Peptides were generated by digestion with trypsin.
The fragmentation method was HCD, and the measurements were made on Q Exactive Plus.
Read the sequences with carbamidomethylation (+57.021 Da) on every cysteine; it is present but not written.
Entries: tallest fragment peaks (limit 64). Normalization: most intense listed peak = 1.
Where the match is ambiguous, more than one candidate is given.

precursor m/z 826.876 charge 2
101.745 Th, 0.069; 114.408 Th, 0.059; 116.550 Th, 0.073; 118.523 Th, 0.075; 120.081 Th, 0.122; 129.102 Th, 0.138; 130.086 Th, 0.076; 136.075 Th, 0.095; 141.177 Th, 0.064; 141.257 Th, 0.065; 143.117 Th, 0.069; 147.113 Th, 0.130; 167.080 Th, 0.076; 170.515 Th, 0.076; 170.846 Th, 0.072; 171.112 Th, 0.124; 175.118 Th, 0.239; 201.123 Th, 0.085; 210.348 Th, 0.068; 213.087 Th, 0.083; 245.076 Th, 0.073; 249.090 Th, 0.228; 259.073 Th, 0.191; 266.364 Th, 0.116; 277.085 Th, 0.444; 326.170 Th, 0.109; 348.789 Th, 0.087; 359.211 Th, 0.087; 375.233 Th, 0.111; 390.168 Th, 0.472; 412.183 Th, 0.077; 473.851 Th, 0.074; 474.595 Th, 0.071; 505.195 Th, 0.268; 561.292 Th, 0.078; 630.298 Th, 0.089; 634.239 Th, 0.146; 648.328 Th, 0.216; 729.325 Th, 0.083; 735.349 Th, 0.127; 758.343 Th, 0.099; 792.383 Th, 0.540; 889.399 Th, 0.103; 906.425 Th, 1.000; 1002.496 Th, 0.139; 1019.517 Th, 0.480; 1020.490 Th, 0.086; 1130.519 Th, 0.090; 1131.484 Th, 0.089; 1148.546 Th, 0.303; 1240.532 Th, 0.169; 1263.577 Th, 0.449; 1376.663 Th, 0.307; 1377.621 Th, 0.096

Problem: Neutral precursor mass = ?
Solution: Applying (m/z − 1.00728) × 2 yields 1651.737 Da.

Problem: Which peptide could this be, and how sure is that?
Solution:
1. M(+15.99)ELDELNGSSGETVR [99%]

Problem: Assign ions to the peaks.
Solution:
  175.118 y1
  201.123 int TV
  213.087 b2-64
  245.076 int DE
  249.090 a2
  259.073 b2-18
  277.085 b2
  326.170 b3-64
  375.233 y3
  390.168 b3
  505.195 b4
  561.292 y5
  634.239 b5
  648.328 y6
  792.383 y8
  889.399 y9-17
  906.425 y9
  1019.517 y10
  1148.546 y11
  1263.577 y12
  1376.663 y13